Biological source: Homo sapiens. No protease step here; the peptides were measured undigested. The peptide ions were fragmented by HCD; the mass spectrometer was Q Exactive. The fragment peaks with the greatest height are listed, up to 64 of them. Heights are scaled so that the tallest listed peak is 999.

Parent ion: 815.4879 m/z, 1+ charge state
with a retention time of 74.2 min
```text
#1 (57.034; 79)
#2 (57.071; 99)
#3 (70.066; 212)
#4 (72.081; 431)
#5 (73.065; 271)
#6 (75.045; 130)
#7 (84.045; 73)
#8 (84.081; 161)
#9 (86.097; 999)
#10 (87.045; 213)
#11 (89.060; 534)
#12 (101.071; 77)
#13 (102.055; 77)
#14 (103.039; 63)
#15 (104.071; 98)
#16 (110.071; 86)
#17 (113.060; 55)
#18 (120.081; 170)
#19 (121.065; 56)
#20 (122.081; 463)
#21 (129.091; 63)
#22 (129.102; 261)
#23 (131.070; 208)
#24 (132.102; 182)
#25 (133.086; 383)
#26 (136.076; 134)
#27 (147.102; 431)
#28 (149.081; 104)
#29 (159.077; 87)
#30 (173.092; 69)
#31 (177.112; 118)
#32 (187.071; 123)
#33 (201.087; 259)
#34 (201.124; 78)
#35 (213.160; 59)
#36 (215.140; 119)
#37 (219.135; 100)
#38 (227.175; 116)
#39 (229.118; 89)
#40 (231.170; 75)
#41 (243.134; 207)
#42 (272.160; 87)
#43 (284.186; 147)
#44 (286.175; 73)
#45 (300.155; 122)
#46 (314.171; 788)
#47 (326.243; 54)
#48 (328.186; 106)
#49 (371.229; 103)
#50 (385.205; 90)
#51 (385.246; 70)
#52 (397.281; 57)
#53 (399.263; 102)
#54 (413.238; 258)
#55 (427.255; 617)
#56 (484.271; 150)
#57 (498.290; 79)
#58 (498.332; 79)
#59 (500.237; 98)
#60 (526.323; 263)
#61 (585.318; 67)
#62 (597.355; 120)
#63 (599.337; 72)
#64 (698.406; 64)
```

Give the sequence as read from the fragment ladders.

For the precursor at m/z 815.4879 in charge state 1+, the neutral mass is 814.481 Da.

The b ladder begins at 1.007 (a proton) and is read from the N-terminus:
b2 201.087: +200.080 = a gap that may be A + E, or C + P (this step gives no order)
b3 314.171: +113.084 = L/I
b4 427.255: +113.084 = L/I
b5 526.323: +99.068 = V
b6 597.355: +71.032 = A
b7 698.406: +101.051 = T
What is left from the last b ion to MH+ less water: 99.07 = V

Putting the steps together: [gap 200.080]LLVATV. This is not a full sequence. I and L are not distinguished.

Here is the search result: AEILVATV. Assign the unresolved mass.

AE accounts for the 200.080 gap (calc. 200.080).
Its calculated mass is 814.480 Da, and the precursor gives 814.481.

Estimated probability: 0.95
Explained peaks:
219.135: y2
201.087: b2
314.171: b3
427.255: b4
526.323: b5
597.355: b6
698.406: b7
201.124: y2-H2O
272.160: y3-H2O
371.229: y4-H2O
173.092: a2
286.175: a3
399.263: a4
498.332: a5
326.243: int(ILV)
385.246: int(LVAT)
397.281: int(ILVA)
72.081: imm V
84.045: imm E-H2O
86.097: imm L/I
102.055: imm E